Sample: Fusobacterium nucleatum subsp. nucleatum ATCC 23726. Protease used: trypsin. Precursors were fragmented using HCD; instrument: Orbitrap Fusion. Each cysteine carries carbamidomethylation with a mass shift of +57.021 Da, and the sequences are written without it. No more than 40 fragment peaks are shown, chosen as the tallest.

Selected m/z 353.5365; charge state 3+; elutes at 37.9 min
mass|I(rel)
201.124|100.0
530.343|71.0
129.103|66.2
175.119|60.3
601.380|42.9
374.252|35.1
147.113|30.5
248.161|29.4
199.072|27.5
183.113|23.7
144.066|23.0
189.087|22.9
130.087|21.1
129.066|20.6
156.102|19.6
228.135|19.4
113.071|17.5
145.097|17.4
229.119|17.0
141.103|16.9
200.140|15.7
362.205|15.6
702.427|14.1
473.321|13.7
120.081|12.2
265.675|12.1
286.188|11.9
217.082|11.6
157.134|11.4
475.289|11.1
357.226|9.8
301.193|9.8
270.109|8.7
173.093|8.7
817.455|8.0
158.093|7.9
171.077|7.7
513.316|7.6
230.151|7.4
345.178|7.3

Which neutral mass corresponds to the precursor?
Using (m/z − 1.00728) × 3, the mass is 1057.588 Da.

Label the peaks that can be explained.
175.12 is y1, 374.25 is y3, 473.32 is y4, 530.34 is y5, 265.68 is y5 2+, 601.38 is y6, 301.19 is y6 2+, 702.43 is y7, 817.46 is y8, 129.07 is b2, 158.09 is y1-NH3, 286.19 is y2-NH3, 357.23 is y3-NH3, 513.32 is y5-NH3, 228.14 is int AGV

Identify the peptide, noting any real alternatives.
GALDTAGVAKR
Conf.: very strong